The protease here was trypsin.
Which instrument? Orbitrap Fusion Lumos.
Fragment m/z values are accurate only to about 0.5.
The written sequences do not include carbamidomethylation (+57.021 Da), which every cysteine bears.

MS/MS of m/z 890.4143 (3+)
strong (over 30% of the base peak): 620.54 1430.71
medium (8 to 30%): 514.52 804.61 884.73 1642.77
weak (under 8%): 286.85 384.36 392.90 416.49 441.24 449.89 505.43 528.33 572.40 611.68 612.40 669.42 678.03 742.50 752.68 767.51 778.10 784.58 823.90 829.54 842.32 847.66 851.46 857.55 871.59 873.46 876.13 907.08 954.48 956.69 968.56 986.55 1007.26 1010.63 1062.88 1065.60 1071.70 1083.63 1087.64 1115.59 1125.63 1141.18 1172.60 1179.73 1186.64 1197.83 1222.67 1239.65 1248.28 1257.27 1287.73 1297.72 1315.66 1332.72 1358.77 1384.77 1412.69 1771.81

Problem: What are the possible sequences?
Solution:
1. EELRETVEEAEDPDENPDRLAGR: 99%

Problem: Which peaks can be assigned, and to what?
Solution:
620.54 → y11 2+
1430.71 → b12
514.52 → y9 2+
884.73 → precursor-H2O 3+
804.61 → y21 3+
1642.77 → b14
1412.69 → b12-H2O
286.85 → y5 2+
449.89 → y8 2+
1115.59 → b9
778.10 → y14 2+
847.66 → y22 3+
1315.66 → b11
767.51 → y7-NH3
678.03 → y12 2+
986.55 → b8
1071.70 → y19 2+
1007.26 → y18 2+
1222.67 → y11-NH3
907.08 → y16 2+
1248.28 → b22 2+
956.69 → y17 2+
842.32 → y15 2+
1125.63 → y10-NH3
857.55 → b7
1771.81 → b15
1186.64 → b10
528.33 → b4
1239.65 → y11